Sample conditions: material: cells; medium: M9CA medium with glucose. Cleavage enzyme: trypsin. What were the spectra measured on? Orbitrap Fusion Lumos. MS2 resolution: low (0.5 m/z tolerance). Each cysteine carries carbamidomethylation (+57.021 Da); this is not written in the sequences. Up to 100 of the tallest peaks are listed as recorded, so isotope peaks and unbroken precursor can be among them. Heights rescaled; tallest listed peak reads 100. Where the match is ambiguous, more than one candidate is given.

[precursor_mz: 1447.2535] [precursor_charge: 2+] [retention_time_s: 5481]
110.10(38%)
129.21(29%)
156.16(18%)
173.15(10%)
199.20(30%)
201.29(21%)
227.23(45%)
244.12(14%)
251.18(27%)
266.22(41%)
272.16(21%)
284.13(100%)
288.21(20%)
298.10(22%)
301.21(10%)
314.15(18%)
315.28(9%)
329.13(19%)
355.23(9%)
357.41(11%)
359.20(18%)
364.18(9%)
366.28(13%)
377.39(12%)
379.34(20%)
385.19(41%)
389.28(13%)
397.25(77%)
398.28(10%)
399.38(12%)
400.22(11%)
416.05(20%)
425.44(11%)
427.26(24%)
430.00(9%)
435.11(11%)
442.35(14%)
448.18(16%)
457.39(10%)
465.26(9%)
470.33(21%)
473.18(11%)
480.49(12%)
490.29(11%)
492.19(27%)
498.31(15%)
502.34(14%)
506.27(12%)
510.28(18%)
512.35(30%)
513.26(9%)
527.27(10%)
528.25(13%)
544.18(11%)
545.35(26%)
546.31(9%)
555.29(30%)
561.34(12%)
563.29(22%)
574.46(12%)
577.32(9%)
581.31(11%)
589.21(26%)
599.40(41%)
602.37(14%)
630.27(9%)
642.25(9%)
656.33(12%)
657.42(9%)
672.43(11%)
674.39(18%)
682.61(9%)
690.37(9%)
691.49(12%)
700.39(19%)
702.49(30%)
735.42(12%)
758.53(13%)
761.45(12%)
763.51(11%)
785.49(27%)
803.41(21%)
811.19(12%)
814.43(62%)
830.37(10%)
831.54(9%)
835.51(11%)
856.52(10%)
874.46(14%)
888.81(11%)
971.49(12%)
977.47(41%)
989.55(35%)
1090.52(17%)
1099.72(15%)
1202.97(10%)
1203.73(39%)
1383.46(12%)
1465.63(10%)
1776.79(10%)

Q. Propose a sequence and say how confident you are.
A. LLAEAGFTADKPLTFDLLYNTSDLHK (very strong, 99%)

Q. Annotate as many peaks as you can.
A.
110.10 → imm(H)
129.21 → y1-H2O
199.20 → a2
227.23 → b2
266.22 → y2-H2O
284.13 → y2
298.10 → b3
379.34 → y3-H2O
397.25 → y3
398.28 → y3 13C
399.38 → a4
427.26 → b4
470.33 → a5
498.31 → b5
512.35 → y4
513.26 → y4 13C
527.27 → a6
555.29 → b6
581.31 → y5-H2O
599.40 → y5
674.39 → a7
700.39 → y6
702.49 → b7
785.49 → b8-H2O
803.41 → b8
814.43 → y7
856.52 → b9-H2O
874.46 → b9
971.49 → b10-H2O
977.47 → y8
989.55 → b10
1090.52 → y9
1203.73 → y10
1465.63 → y12

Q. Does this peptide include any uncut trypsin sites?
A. Zero.

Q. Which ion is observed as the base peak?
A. m/z 284.13, ion y2, the last 2 residues (HK), charge 1+.

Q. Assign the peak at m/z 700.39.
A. m/z 700.39 is y6: the last 6 residues (TSDLHK), charge 1+.

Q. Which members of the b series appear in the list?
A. b2, b3, b4, b5, b6, b7, b8, b9 and b10.